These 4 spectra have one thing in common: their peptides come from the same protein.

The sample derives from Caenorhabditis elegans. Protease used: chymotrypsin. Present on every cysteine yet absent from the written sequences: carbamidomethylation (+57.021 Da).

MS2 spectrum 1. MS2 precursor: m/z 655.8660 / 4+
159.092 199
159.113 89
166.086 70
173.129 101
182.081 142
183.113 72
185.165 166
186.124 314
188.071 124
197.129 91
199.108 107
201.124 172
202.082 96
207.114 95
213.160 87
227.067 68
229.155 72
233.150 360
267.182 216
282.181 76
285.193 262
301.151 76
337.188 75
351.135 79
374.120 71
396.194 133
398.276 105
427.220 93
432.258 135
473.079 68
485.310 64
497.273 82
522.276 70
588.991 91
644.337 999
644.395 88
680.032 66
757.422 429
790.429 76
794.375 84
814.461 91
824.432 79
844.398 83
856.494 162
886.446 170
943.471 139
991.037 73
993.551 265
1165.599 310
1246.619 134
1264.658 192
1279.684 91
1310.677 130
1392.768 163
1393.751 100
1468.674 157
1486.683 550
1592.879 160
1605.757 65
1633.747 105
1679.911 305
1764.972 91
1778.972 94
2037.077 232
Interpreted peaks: 644.337 is y6, 757.422 is y7, 186.124 is b2, 1165.599 is y11, 1679.911 is y16, 993.551 is y9, 285.193 is b3, 2037.077 is y20, 267.182 is b3-18, 1264.658 is y12, 201.124 is internal IS, 185.165 is internal VI-28, 1392.768 is y13, 856.494 is y8, 1592.879 is y15, 432.258 is y4, 398.276 is b4, 173.129 is internal IS-28, 202.082 is internal SN, 1778.972 is y17, 814.461 is b17^2, 1764.972 is b18, 588.991 is b18^3, 213.160 is internal VI, 497.273 is y9^2, 301.151 is internal SNV, 183.113 is internal IS-18, 485.310 is b5
Suggested sequence: GKVISVGSNVSSIKVGDHVIPDRSGL
Confidence in the match: almost certain, 99%

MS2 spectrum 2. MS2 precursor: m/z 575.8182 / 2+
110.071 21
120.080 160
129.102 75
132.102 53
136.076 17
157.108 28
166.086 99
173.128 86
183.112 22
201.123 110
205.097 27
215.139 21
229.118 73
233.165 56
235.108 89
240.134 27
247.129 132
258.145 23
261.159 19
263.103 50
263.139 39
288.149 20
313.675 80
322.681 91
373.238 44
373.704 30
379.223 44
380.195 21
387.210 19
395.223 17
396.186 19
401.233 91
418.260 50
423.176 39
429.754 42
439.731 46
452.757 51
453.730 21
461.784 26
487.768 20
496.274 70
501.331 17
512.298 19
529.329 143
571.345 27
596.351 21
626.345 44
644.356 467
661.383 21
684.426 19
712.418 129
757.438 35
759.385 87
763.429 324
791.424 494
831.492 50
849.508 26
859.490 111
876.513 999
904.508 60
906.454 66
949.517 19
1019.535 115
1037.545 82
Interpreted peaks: 876.513 is a7, 791.424 is b6, 644.356 is b5, 763.429 is a6, 120.080 is immonium F, 529.329 is b4, 247.129 is y2, 1019.535 is b8, 322.681 is b5^2, 401.233 is b3, 313.675 is b5-18^2, 229.118 is y2-18, 904.508 is b7, 132.102 is y1, 452.757 is b7^2, 373.238 is a3, 626.345 is b5-18, 288.149 is b2, 512.298 is b4-17, 387.210 is b6-18^2, 501.331 is a4
Suggested sequence: RMLKDFIDL
Confidence in the match: almost certain, 99%

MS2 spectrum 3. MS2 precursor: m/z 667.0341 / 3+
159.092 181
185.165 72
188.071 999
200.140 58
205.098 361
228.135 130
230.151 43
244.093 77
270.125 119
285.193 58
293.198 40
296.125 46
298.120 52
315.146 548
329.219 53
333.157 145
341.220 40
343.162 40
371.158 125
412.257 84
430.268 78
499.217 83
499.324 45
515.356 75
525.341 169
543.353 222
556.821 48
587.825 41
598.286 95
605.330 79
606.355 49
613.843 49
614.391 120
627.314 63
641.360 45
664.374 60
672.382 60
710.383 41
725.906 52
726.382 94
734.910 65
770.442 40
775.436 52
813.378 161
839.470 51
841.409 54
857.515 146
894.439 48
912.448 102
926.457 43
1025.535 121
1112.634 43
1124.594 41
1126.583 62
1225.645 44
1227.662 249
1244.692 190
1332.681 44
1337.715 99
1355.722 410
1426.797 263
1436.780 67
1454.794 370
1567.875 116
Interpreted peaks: 315.146 is y2-18, 1355.722 is b13, 1454.794 is b14, 205.098 is y1, 1426.797 is a14, 1227.662 is b12, 543.353 is b5, 159.092 is immonium W, 525.341 is b5-18, 857.515 is b8, 333.157 is y2, 228.135 is internal QV, 371.158 is internal PSAD, 614.391 is b6, 1567.875 is b15, 1337.715 is b13-18, 598.286 is internal PSADQV, 412.257 is b4-18, 499.217 is internal PSADQ, 605.330 is b12-18^2, 430.268 is b4, 244.093 is internal DQ, 515.356 is a5, 1436.780 is b14-18, 200.140 is internal QV-28, 329.219 is b3, 775.436 is b15-18^2, 556.821 is b11^2, 230.151 is b2, 1112.634 is b11, 343.162 is internal DQV, 341.220 is internal QVL
Suggested sequence: KTVTIADKPSADQVLVQW
Confidence in the match: almost certain, 99%

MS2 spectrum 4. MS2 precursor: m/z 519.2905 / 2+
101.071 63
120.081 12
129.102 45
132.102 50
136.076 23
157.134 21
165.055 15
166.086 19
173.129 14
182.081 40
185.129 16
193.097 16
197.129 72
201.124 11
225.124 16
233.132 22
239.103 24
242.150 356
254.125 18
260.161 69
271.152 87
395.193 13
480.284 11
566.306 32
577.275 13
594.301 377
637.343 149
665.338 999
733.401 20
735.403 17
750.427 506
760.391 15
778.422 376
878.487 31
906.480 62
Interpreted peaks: 665.338 is b6, 750.427 is a7, 594.301 is b5, 778.422 is b7, 242.150 is y2-18, 637.343 is a6, 271.152 is b2, 260.161 is y2, 101.071 is immonium Q, 906.480 is b8, 132.102 is y1, 566.306 is a5, 878.487 is a8, 233.132 is b4^2, 157.134 is internal AI-28, 254.125 is b2-17, 185.129 is internal AI, 577.275 is b5-17, 395.193 is internal PPEA
Suggested sequence: RNPPEAIQL
Confidence in the match: almost certain, 99%

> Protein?
Enoyl-[acyl-carrier-protein] reductase, mitochondrial (W09H1.5, O45903).

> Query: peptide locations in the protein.
RNPPEAIQL (26-34), KTVTIADKPSADQVLVQW (35-52), GKVISVGSNVSSIKVGDHVIPDRSGL (85-110), RMLKDFIDL (148-156).

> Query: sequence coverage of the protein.
Coverage by residue: 62 of 344 (18%).